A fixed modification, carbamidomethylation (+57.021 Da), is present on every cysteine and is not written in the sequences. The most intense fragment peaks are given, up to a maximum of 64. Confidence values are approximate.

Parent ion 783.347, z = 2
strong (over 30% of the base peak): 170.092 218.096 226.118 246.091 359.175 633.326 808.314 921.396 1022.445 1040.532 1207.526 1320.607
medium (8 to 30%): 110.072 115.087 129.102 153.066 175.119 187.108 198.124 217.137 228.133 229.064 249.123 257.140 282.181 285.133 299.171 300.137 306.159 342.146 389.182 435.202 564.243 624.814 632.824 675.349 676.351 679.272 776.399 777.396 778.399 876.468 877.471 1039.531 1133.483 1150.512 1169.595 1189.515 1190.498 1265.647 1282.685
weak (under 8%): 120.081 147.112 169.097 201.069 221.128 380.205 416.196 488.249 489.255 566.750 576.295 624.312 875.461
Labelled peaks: 175.12 y1; 306.16 y2; 435.20 y3; 564.24 y4; 679.27 y5; 808.31 y6; 921.40 y7; 1022.45 y8; 1150.51 y9; 1207.53 y10; 1320.61 y11; 246.09 b2; 359.18 b3; 416.20 b4; 1133.48 y9-NH3; 566.75 y9-H2O 2+; 1189.52 y10-H2O; 1190.50 y10-NH3; 229.06 b2-NH3; 342.15 b3-NH3; 218.10 a2; 299.17 internal LGQ
Plausible peptides:
1) NMLGQTLEDEEMR | near certain
Backbone bonds with an ion: 11 of 12
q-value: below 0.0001
From protein: Uncharacterized protein (NEMVEDRAFT_v1g180953, A7RQZ2)
Species: Nematostella vectensis
Order taken from the database: N1-M2

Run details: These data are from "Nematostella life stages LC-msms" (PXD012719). Origin (species): Nematostella vectensis. Enzyme used for proteolysis: trypsin. These are HCD spectra acquired on Q Exactive.